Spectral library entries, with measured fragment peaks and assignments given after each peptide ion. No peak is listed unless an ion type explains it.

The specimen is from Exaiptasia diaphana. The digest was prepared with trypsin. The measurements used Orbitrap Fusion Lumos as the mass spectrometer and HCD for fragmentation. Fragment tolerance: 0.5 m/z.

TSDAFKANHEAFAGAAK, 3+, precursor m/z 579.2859
120.16	20	immonium F
129.16	100	y1-H2O
147.14	45	y1
161.10	40	a2
171.18	16	b2-H2O
189.13	22	b2
200.16	22	y2-H2O
218.22	34	y2
286.16	22	b3-H2O
304.21	28	b3
346.22	17	y4
417.28	23	y5
451.44	19	y9 2+
486.81	23	b9 2+
504.28	24	b5-H2O
551.44	30	b10 2+
564.46	20	y6
573.62	24	precursor-H2O 3+
608.01	32	y12 2+
633.34	23	b6-NH3
635.43	38	y7
681.53	32	y13 2+
764.48	28	y8
774.63	58	y15 2+
818.25	31	y16 2+
901.56	16	y9
1086.58	21	y11
ID confidence: secure, 99%

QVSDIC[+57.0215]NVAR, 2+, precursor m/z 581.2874
157.09	15	y1-H2O
175.07	54	y1
200.16	45	a2
210.16	17	b2-H2O
228.17	19	b2
246.18	18	y2
298.17	18	b3-NH3
345.38	19	y3
412.26	19	b4-H2O
459.33	28	y4
572.52	74	precursor-H2O 2+
619.33	60	y5
620.24	18	y5 13C
732.44	37	y6
733.56	23	y6 13C
847.44	23	y7
934.45	100	y8
935.51	49	y8 13C
ID confidence: secure, 99%

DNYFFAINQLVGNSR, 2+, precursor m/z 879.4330
120.10	43	immonium F
136.13	68	immonium Y
175.18	23	y1
213.10	22	b2-NH3
230.10	97	b2
262.13	21	y2
359.25	14	y3-NH3
365.16	16	a3
376.21	14	y3
393.20	56	b3
433.28	54	y4
434.19	18	y4 13C
515.28	13	y5-NH3
532.34	33	y5
540.30	20	b4
645.44	28	y6
730.29	13	a6
741.39	18	b6-NH3
758.49	21	b6
773.39	30	y7
870.54	21	precursor-H2O 2+
887.52	94	y8
888.45	34	y8 13C
1000.57	73	y9
1001.63	32	y9 13C
1054.57	13	y10-NH3
1071.62	100	y10
1072.63	44	y10 13C
1218.68	93	y11
1219.68	46	y11 13C
1365.77	27	y12
1366.81	20	y12 13C
ID confidence: secure, 99%

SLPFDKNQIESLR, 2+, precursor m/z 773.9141
120.17	17	immonium F
173.18	29	a2
175.17	18	y1
201.14	15	b2
288.17	9	y2
298.22	7	b3
358.22	7	y3-NH3
375.30	14	y3
430.35	6	y7 2+
504.28	15	y4
551.81	8	y9 2+
599.34	7	y5-H2O
617.36	12	y5
625.43	13	y10 2+
674.11	100	y11 2+
688.52	8	b6
745.40	11	y6
859.55	29	y7
860.58	12	y7 13C
987.60	15	y8
1102.62	25	y9
1103.72	13	y9 13C
1249.70	10	y10
1346.79	15	y11
1347.78	10	y11 13C
ID confidence: secure, 99%

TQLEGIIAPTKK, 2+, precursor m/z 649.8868
129.19	100	y1-H2O
147.13	47	y1
213.15	18	b2-NH3
230.17	52	b2
258.17	26	y2-NH3
315.22	22	a3
343.29	24	b3
359.22	19	y3-NH3
455.34	16	y4-H2O or b4-NH3
473.30	29	y4
535.39	19	y10 2+
544.38	21	y5
599.43	20	y11 2+
657.54	20	y6
827.59	25	y8
828.53	17	y8 13C
956.62	31	y9
1069.69	36	y10
1070.67	22	y10 13C
ID confidence: secure, 99%

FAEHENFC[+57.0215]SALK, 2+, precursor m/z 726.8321
110.26	20	immonium H
129.18	100	y1-H2O
147.14	84	y1
191.21	32	a2
201.22	19	b2-H2O
219.16	32	b2
242.21	23	y2-H2O
260.25	47	y2
331.29	23	y3
348.27	14	b3
418.31	25	y4
457.25	26	a4
467.31	44	b4-H2O
468.34	17	b4-H2O 13C
485.29	28	b4
553.56	87	y9 2+
578.39	25	y5
586.35	22	a5
614.35	33	b5
653.56	32	y11 2+
839.50	54	y7
840.56	20	y7 13C
875.49	31	b7
876.43	14	b7 13C
950.54	19	y8-H2O
951.51	29	y8-NH3
952.47	15	y8-NH3 13C
968.53	69	y8
969.49	29	y8 13C
1035.49	15	b8
1104.49	16	b9-H2O
1105.54	40	y9
1106.56	18	y9 13C
1122.50	16	b9
1175.53	21	b10-H2O
1193.55	27	b10
ID confidence: secure, 99%